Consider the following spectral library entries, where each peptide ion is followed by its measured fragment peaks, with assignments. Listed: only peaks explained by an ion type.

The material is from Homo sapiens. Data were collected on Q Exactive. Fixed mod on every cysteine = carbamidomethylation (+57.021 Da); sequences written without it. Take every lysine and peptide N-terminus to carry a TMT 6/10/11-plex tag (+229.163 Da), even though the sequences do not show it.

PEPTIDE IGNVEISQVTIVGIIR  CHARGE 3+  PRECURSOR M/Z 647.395
101.072 211 imm Q
102.056 445 imm E
158.092 64 y1-NH3+
173.129 52 int(IS-CO)
175.119 379 y1+
183.113 159 int(IS-H2O)
187.145 126 int(TI-CO)
197.129 58 int(TI-H2O)
198.087 70 int(SQ-H2O)
201.124 158 int(IS)
215.139 109 int(TI)
216.098 406 int(SQ)
229.118 37 int(VE)
230.171 208 intact tag
270.181 60 int(IVG)
271.177 121 y2-NH3+
288.203 100 y2+
343.255 107 b1+
371.229 51 int(TIVG)
400.275 47 b2+
401.288 86 y3+
441.282 50 y4-NH3+
458.309 378 y4+
514.320 429 b3+
540.349 43 y5-NH3+
557.378 409 y5+
585.392 104 a4+
613.388 536 b4+
670.461 176 y6+
714.434 73 a5+
742.430 999 b5+
771.510 589 y7+
855.515 149 b6+
870.579 179 y8+
924.535 54 b7-H2O+
942.549 70 b7+
1070.605 41 b8+
1085.667 40 y10+
Match confidence: 99%

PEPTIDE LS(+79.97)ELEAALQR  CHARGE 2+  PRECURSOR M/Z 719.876
101.072 102 imm Q
102.055 116 imm E
112.087 77 imm R-NH3
158.093 101 y1-NH3+
175.119 549 y1+
230.171 999 intact tag
286.152 183 y2-NH3+
303.178 55 y2+
315.259 253 a1+
343.255 311 b1+
412.276 363 b2-H3PO4+
487.302 58 y4+
541.318 140 b3-H3PO4+
558.337 269 y5+
559.333 78 y5+ 13C
670.891 248 precursor-H3PO4++
783.445 142 b5-H3PO4+
800.464 105 y7+
854.489 106 b6-H3PO4+
925.522 140 b7-H3PO4+
929.505 78 y8+
998.527 136 y9-H3PO4+
1038.604 51 b8-H3PO4+
Match confidence: 99%